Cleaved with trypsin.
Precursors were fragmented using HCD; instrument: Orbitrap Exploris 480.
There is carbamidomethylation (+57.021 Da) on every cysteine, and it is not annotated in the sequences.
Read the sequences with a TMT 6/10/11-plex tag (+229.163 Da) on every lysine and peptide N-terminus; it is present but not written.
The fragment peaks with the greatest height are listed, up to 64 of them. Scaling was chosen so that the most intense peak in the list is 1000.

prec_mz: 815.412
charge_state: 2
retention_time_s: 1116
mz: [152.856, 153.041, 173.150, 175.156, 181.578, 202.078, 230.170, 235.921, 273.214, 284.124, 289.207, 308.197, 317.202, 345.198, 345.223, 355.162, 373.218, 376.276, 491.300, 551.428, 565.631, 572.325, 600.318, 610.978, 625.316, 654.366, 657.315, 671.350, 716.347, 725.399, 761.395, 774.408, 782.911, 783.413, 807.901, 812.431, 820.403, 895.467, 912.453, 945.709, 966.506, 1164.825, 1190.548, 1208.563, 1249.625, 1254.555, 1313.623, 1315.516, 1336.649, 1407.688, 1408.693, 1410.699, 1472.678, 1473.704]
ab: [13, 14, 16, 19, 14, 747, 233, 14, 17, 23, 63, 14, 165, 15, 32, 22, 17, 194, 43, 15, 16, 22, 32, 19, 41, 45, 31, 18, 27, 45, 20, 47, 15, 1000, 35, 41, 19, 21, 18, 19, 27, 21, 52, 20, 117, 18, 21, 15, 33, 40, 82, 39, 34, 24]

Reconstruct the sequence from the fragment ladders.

The precursor ion at m/z 815.412 carries charge 2+, so its neutral mass is 1628.809 Da.

y ions read from the C-terminal end; the starting point is water plus a proton (19.018):
y1 376.276: +357.258 = K(+229.16)
y2 491.300: +115.024 = D
y3 654.366: +163.066 = Y
y4 725.399: +71.033 = A
y5 812.431: +87.032 = S
y? 1313.623: +501.192 = a gap that this step does not resolve
From the final y ion to the full peptide (MH+): 316.19 = S with the terminal +229.16

Reading the b ions from the N-terminus, with a proton (1.007) as the start:
b1 317.202: +316.195 = S with the terminal +229.16
b? 600.318: +283.116 = a gap that could be P + W
b? 671.350: +71.032 = A
b? 1254.555: +583.205 = a gap that this step does not resolve
Interval from the last b ion to the full peptide (MH+ less H2O): 357.25 = K(+229.16)

Joining the ladders at b 671.350 and y 812.431: 147.04 = M(+15.99)

Combined: S(283.116 Da)AM[Oxidation]SAYDK. These steps give only the mass of each gap.

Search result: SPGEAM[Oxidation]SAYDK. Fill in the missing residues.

The gap of 283.116 is PGE, calculated 283.117.
The whole peptide comes to 1628.812 Da, against 1628.809 measured.

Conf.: secure, 99%
Fragment matches: 230.170 is cleaved tag | 289.207 is a1+ | 317.202 is b1+ | 376.276 is y1+ | 491.300 is y2+ | 572.325 is a4+ | 600.318 is b4+ | 625.316 is y10-CH4SO++ | 654.366 is y3+ | 657.315 is y10++ | 671.350 is b5+ | 725.399 is y4+ | 783.413 is precursor-CH4SO++ | 812.431 is y5+ | 895.467 is y6-CH4SO+ | 966.506 is y7-CH4SO+ | 1190.548 is b10-CH4SO+ | 1249.625 is y10-CH4SO+ | 1254.555 is b10+ | 1313.623 is y10+